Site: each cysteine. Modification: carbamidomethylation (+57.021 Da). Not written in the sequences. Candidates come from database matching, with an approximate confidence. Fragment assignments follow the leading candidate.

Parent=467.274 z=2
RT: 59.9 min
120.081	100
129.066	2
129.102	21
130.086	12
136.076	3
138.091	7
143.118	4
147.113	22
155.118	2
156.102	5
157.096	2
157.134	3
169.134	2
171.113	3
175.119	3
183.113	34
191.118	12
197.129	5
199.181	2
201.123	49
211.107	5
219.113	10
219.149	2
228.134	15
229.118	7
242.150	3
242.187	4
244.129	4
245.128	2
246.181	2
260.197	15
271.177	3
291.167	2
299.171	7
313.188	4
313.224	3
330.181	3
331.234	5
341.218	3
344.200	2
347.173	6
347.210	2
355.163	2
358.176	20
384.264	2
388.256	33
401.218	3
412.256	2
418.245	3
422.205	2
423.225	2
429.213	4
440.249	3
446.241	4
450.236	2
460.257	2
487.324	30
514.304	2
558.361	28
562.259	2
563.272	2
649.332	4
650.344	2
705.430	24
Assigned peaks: 120.081 -> immonium F, 129.066 -> int(GA), 129.102 -> y1-18, 130.086 -> y1-17, 143.118 -> int(AV-28), 147.113 -> y1, 157.096 -> int(VG), 171.113 -> int(AV), 191.118 -> int(FA-28), 201.123 -> a2, 211.107 -> b2-18, 219.113 -> int(FA), 228.134 -> int(AVG), 229.118 -> b2, 242.150 -> int(GAL), 242.187 -> y2-18, 260.197 -> y2, 299.171 -> int(AVGA), 313.224 -> y3-18, 331.234 -> y3, 341.218 -> int(VGAL), 358.176 -> b3-18, 388.256 -> y4, 429.213 -> b4-18, 487.324 -> y5, 558.361 -> y6, 705.430 -> y7
Top candidate: EVFAVGALK
Assignment confidence: 0.99
Modifications: none; Formula: C44H72N10O12; Calculated monoisotopic mass: 932.5331 Da; Intensity explained: 76%; Bonds covered: 7 of 8; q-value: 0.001; Precursor neutral mass: 932.533 Da

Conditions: Conditions of this sample: organism: Clostridium kluyveri-dominated enrichment culture; material: cell pellet; medium: mineral medium. The digesting enzyme was trypsin. Measured on Q Exactive (HCD).